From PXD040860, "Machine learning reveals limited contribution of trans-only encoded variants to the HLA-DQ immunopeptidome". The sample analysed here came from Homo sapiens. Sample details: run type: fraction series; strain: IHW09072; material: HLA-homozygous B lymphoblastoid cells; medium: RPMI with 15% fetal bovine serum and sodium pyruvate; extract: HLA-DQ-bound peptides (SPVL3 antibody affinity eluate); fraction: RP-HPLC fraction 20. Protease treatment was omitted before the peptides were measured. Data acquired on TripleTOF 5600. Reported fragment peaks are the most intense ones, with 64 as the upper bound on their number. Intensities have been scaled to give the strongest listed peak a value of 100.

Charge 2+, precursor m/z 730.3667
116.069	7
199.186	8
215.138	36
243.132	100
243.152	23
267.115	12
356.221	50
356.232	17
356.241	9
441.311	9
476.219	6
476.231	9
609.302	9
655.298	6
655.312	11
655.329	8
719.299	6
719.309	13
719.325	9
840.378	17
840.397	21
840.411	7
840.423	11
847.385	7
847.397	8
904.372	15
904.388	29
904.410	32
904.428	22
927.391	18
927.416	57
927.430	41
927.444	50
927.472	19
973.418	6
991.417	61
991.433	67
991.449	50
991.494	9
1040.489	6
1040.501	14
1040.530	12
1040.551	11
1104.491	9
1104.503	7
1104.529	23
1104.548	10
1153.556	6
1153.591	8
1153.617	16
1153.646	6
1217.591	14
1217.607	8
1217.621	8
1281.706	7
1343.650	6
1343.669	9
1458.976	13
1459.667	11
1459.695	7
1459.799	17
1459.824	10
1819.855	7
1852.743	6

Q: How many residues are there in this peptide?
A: Number of residues: 13.

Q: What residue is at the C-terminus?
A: P, proline.

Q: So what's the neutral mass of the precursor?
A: That works out to 1458.719 Da: (m/z − 1.00728) × 2.

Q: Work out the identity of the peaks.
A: 116.069 y1 | 476.231 y4 | 719.309 y6 | 847.385 y7 | 904.388 y8 | 991.433 y9 | 1104.503 y10 | 1217.591 y11 | 609.302 y11(2+) | 243.132 b2 | 356.221 b3 | 655.312 y6-CH4SO | 840.397 y8-CH4SO | 927.430 y9-CH4SO | 973.418 y9-H2O | 1040.501 y10-CH4SO | 1153.591 y11-CH4SO | 215.138 a2

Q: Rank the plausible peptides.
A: IELISGQNERM[Oxidation]GP
Estimated confidence: near certain

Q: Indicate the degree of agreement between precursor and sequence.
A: Expected m/z 730.3641; deviation +3.5 ppm.

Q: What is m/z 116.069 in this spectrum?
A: m/z 116.069 is assigned as y1, that is, the last residue (P), charge 1+.